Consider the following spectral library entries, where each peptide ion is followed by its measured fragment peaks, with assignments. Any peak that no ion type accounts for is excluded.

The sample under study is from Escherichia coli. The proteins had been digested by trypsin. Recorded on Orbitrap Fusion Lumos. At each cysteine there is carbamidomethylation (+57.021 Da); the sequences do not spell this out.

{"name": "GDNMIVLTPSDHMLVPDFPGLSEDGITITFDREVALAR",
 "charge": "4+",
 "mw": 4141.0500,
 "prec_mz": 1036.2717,
 "mz_array": [155.082, 175.119, 185.092, 185.165, 213.087, 213.160, 259.104, 269.088, 269.107, 287.099, 359.175, 360.155, 401.112, 407.748, 418.139, 437.179, 503.228, 514.197, 529.346, 531.223, 568.218, 613.264, 630.291, 681.302, 720.715, 769.738, 770.071, 781.438, 814.489, 838.953, 839.455, 840.431, 844.423, 946.988, 1032.043, 1032.544, 1080.569, 1100.218, 1100.551, 1145.595, 1154.103, 1171.592, 1204.619, 1211.616, 1242.314, 1242.645, 1251.638, 1260.142, 1309.678, 1310.177, 1366.216, 1366.721, 1431.740, 1561.872, 1562.871, 1623.788],
 "intensity_array": [0.032, 0.056, 0.027, 0.032, 0.108, 0.049, 0.037, 0.040, 0.037, 0.240, 0.052, 0.095, 0.041, 0.067, 0.198, 0.059, 0.070, 0.109, 0.035, 0.100, 0.078, 0.042, 0.079, 0.195, 0.129, 0.042, 0.076, 0.377, 0.095, 0.041, 0.048, 0.046, 0.033, 0.158, 0.130, 0.185, 0.463, 0.115, 0.295, 0.062, 0.504, 0.065, 0.141, 0.080, 0.070, 0.199, 0.077, 1.000, 0.120, 0.320, 0.143, 0.265, 0.068, 0.060, 0.064, 0.115],
 "annotation": ["int. PG", "y1+", "int. PS", "int. IV-CO", "int. PD", "int. IV", "a3+", "b3-H2O+", "int. HM", "b3+", "int. NMI", "int. PDF", "b4-NH3+", "y7++", "b4+", "int. PSDH", "a5+", "b5-NH3+", "y5+", "b5+", "int. PSDHM", "b6-NH3+", "b6+", "int. PSDHML", "y20+++", "y21+++", "y21+++ isotope", "y14++", "y7+", "y15++", "y15++ isotope", "y23+++", "b8+", "y17++", "y19++", "y19++ isotope", "y20++", "y30+++", "y30+++ isotope", "y21-NH3++", "y21++", "y32+++", "y33+++", "y22++", "y34+++", "y34+++ isotope", "y23-NH3++", "y23++", "y24++", "y24++ isotope", "y25++", "y25++ isotope", "y26++", "y14+", "y14+ isotope", "b15+"]}
Estimated confidence: 99%

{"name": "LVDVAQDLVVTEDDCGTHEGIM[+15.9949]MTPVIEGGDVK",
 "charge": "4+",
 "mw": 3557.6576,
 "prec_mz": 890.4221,
 "mz_array": [169.133, 173.128, 183.113, 185.165, 187.107, 197.128, 200.103, 201.123, 203.102, 213.160, 215.102, 229.118, 231.097, 243.134, 244.092, 246.181, 279.083, 286.140, 310.212, 314.171, 315.130, 328.186, 342.202, 346.124, 357.176, 359.120, 361.209, 385.208, 399.225, 399.260, 411.260, 414.198, 427.255, 428.213, 439.255, 456.245, 457.253, 475.251, 498.292, 586.282, 604.294, 626.350, 717.377, 741.378, 816.446, 826.471, 854.461, 913.499, 953.529, 1014.548, 1023.967, 1145.587, 1245.537, 1254.038, 1254.539, 1292.626, 1303.577, 1353.104],
 "intensity_array": [0.093, 0.028, 0.028, 0.266, 0.068, 0.089, 0.028, 0.051, 0.040, 0.147, 0.064, 0.048, 0.040, 0.032, 0.047, 0.176, 0.042, 0.039, 0.034, 0.031, 0.116, 0.324, 0.021, 0.025, 0.067, 0.027, 0.027, 0.024, 0.078, 0.100, 0.029, 0.052, 0.084, 0.043, 0.042, 0.047, 0.119, 0.218, 0.056, 0.034, 0.194, 0.091, 0.311, 0.231, 0.103, 0.029, 0.156, 1.000, 0.100, 0.106, 0.023, 0.064, 0.037, 0.041, 0.076, 0.039, 0.048, 0.029],
 "annotation": ["int. PV-CO", "int. VT-CO", "int. VT-H2O", "a2+", "int. VD-CO", "int. PV", "int. AQ", "int. VT", "int. TE-CO", "b2+", "int. VD", "int. DL", "int. TE", "int. IE", "int. QD", "y2+", "int. M[+15.9949]M", "int. DVA", "int. PVI", "int. VDV", "int. AQD", "b3+", "int. VIE", "int. TED", "int. QDL", "int. EGGD", "y3+", "int. VDVA", "int. VIEG", "a4+", "int. TPVI", "int. DVAQ", "b4+", "int. AQDL", "int. PVIE", "int. QDLV", "y9++", "y5+", "b5+", "y6-H2O+", "y6+", "b6+", "y7+", "b7+", "y8+", "a8+", "b8+", "y9+", "b9+", "y10+", "y19++", "y11+", "y23-NH3++", "y23++", "y23++ isotope", "y12+", "y24++", "y25++"]}
Estimated confidence: 95%

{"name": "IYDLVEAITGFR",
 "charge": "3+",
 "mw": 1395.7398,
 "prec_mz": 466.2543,
 "mz_array": [136.076, 175.119, 185.165, 201.123, 213.160, 229.118, 249.160, 279.097, 322.187, 342.202, 362.182, 379.209, 392.182, 413.239, 463.230, 480.256, 491.249, 505.265, 593.340, 664.377, 733.375, 775.409, 793.419],
 "intensity_array": [0.173, 0.190, 0.059, 0.096, 0.054, 0.121, 0.110, 0.056, 0.064, 0.061, 0.062, 0.386, 0.458, 0.047, 0.062, 1.000, 0.069, 0.117, 0.219, 0.169, 0.053, 0.042, 0.143],
 "annotation": ["imm(Y)", "y1+", "int. LV-CO", "int. DL-CO", "int. LV", "int. DL", "a2+", "int. YD", "y2+", "int. LVE", "y3-NH3+", "y3+", "b3+", "int. LVEA", "y4-NH3+", "y4+", "int. YDLV", "b4+", "y5+", "y6+", "b6+", "y7-H2O+", "y7+"]}
Estimated confidence: 99%